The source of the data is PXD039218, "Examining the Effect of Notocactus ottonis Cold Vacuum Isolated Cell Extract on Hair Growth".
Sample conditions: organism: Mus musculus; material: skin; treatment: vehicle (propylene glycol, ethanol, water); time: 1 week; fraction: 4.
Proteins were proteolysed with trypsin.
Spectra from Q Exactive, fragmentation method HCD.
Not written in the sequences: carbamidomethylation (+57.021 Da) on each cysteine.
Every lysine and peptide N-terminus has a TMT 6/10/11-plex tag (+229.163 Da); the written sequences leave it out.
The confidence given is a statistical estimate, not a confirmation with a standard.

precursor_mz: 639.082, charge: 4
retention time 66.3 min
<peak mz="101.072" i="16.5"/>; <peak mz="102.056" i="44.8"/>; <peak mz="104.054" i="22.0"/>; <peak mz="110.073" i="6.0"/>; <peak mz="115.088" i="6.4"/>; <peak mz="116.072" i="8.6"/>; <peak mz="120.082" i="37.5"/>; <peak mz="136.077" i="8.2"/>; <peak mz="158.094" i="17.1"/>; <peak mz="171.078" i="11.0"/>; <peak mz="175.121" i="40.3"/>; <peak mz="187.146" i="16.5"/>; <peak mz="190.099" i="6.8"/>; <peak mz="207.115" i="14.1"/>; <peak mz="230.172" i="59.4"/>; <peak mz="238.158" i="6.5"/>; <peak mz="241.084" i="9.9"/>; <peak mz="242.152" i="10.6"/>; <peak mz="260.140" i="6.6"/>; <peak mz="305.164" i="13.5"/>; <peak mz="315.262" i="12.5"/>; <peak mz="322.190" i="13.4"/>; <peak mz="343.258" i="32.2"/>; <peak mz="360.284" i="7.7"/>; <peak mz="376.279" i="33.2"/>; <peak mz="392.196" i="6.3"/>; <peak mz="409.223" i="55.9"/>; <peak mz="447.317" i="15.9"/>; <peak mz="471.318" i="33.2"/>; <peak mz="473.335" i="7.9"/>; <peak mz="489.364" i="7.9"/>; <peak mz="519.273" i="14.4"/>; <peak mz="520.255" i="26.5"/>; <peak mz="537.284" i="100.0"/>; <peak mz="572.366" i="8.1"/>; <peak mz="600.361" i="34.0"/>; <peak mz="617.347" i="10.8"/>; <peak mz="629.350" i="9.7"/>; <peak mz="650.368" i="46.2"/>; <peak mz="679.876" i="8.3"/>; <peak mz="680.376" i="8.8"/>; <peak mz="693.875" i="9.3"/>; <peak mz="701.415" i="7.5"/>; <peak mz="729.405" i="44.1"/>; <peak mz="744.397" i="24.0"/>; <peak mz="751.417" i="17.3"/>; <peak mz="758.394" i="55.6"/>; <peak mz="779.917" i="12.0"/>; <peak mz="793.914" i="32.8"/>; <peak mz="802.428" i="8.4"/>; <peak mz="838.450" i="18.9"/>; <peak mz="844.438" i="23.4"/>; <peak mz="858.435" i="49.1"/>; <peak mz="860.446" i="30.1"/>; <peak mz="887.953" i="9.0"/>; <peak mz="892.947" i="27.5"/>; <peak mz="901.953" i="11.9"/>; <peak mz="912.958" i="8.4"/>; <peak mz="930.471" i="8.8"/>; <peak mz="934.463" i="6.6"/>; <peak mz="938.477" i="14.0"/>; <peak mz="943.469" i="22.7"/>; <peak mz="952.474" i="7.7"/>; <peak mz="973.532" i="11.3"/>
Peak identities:
175.121 → y1
322.190 → y2
409.223 → y3
537.284 → y4
650.368 → y5
751.417 → y6
838.450 → y7
912.958 → y15^2+
343.258 → b1
471.318 → b2
600.361 → b3
729.405 → b4
860.446 → b5
973.532 → b6
629.350 → b8^2+
693.875 → b9^2+
758.394 → b10^2+
793.914 → b11^2+
858.435 → b12^2+
901.953 → b13^2+
952.474 → b14^2+
158.094 → y1-NH3
305.164 → y2-NH3
392.196 → y3-NH3
519.273 → y4-H2O
520.255 → y4-NH3
260.140 → y4-H2O^2+
892.947 → b13-H2O^2+
943.469 → b14-H2O^2+
315.262 → a1
572.366 → a3
701.415 → a4
242.152 → int. LQ
101.072 → imm(Q)
102.056 → imm(E)
104.054 → imm(M)
120.082 → imm(F)
230.172 → whole tag
First choice: LQEEMLQREEAESTLQSFR (confident)
Mods: only the fixed ones | Molecular formula: C105[13C]4H178N29[15N]O38S | Matched intensity: 77% | Bonds covered: 17 of 18 | From protein: Vimentin (Vim, P20152) | Precursor neutral mass: 2552.299 Da